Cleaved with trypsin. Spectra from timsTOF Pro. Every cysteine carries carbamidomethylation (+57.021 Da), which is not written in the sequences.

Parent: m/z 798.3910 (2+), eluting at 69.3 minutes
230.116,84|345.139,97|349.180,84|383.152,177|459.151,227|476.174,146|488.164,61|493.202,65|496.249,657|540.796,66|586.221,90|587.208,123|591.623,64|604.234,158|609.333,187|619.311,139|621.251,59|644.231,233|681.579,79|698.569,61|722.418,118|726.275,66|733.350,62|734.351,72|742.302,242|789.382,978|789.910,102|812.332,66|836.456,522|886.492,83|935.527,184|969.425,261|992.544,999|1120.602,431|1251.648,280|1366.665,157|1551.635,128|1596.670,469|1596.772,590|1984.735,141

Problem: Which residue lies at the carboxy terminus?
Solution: R (arginine).

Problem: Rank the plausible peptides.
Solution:
1. QTDMQGVNLLFSSR | very high, 99%

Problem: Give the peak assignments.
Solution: 992.544 -> y9 | 789.382 -> prec-18(2+) | 496.249 -> y4 | 836.456 -> y7 | 1120.602 -> y10 | 1251.648 -> y11 | 969.425 -> b9-18 | 742.302 -> b7-18 | 644.231 -> b6-17 | 459.151 -> b4-17 | 609.333 -> y5 | 935.527 -> y8 | 604.234 -> b5 | 1366.665 -> y12 | 476.174 -> b4 | 587.208 -> b5-17 | 722.418 -> y6 | 345.139 -> b3 | 586.221 -> b5-18 | 230.116 -> b2 | 349.180 -> y3 | 734.351 -> y13(2+)

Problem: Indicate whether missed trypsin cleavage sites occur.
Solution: No, none.

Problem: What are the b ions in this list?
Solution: b2, b3, b4 and b5.

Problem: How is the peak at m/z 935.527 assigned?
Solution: Assignment for m/z 935.527: y8, i.e. the last 8 residues (VNLLFSSR), charge 1+.